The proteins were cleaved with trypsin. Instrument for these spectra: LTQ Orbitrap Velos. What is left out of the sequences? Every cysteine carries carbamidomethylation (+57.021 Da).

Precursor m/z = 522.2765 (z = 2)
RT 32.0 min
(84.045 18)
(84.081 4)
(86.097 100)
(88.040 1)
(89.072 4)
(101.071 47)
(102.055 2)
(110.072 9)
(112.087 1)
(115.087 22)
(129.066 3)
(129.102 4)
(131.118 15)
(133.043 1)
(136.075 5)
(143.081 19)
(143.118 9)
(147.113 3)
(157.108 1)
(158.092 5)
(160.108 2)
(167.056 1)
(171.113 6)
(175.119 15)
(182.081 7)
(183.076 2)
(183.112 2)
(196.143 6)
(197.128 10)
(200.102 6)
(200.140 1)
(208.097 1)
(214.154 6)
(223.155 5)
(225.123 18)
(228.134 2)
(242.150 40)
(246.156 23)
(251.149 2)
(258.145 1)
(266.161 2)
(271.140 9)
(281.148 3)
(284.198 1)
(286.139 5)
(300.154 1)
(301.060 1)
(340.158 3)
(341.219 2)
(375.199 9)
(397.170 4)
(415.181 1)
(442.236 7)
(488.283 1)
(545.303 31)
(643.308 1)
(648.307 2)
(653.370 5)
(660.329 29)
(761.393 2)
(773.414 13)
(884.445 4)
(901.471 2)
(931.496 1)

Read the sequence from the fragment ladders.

The neutral mass is 1042.538 Da for the 2+ precursor at m/z 522.2765.

y ladder as read from the C-terminus, with water plus a proton (19.018) as the base:
y1 175.119: +156.101 = R
y2 246.156: +71.037 = A
y3 375.199: +129.043 = E
y4 488.283: +113.084 = L/I
y5 545.303: +57.020 = G
y6 660.329: +115.026 = D
y7 773.414: +113.085 = L/I
y8 901.471: +128.057 = Q
From the final y ion to the full peptide (MH+): 142.07 = tentatively A + A

The b ladder begins at 1.007 (a proton) and is read from the N-terminus:
b2 143.081: +142.074 = tentatively A + A
b3 271.140: +128.059 = Q

Together the steps give (142.074 Da)QLDGLEAR, with each open stretch written as its mass. Read L as L or I.

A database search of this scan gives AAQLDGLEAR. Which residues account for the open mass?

The gap of 142.074 is AA, calculated 142.074.
Its calculated mass is 1042.541 Da, and the precursor gives 1042.538.

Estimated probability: 0.99
Labelled peaks:
immonium L/I 86.097
immonium Q 101.071
internal QL 242.150
y5 545.303
y6 660.329
y2 246.156
a2 115.087
b2 143.081
immonium E-18 84.045
y1 175.119
y7 773.414
internal GL-28 143.118
b3 271.140
y3 375.199
y8-18^2 442.236
internal AQ 200.102
internal QL-28 214.154
internal GL 171.113
internal LDG 286.139
y1-17 158.092
y8-17 884.445
y8 901.471
immonium E 102.055
internal GLE 300.154
y6-17 643.308
y4 488.283
immonium D 88.040
immonium R-17 112.087
internal DGLE 415.181
y1-18 157.108